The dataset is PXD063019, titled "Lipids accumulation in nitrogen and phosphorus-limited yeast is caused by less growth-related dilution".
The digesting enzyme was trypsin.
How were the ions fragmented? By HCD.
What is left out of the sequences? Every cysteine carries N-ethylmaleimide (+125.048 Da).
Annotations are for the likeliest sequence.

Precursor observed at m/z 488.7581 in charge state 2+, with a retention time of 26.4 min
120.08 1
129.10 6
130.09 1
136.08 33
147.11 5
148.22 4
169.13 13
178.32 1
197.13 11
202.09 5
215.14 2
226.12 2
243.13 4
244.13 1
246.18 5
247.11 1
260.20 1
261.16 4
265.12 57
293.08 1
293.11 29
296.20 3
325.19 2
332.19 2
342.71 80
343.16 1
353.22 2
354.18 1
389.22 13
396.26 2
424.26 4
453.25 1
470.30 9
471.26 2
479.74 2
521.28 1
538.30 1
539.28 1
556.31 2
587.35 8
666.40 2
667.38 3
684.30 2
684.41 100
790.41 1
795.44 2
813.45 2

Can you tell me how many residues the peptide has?
Residue count: 9.

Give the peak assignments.
y1 +K: 147.11
y2 +N: 261.16
y3 +A: 332.19
y4 +G: 389.22
y6 +VV: 587.35
y7 +P: 684.41
y7^2: 342.71
y8 +E: 813.45
b2 +YE: 293.11
y1-H2O: 129.10
y1-NH3: 130.09
y2-NH3: 244.13
y5-NH3: 471.26
y7-NH3: 667.38
y8-H2O: 795.44
a2: 265.12
internal PV-CO: 169.13
internal PV: 197.13
internal PVV: 296.20
internal PVVG: 353.22
internal PVVGA: 424.26
internal PVVGAN: 538.30
Y immonium: 136.08

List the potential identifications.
{"YEPVVGANK": 0.99}

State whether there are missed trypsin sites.
None.

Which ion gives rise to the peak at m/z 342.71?
m/z: 342.71 | Ion: y7^2 | Description: the last 7 residues (PVVGANK), charge 2+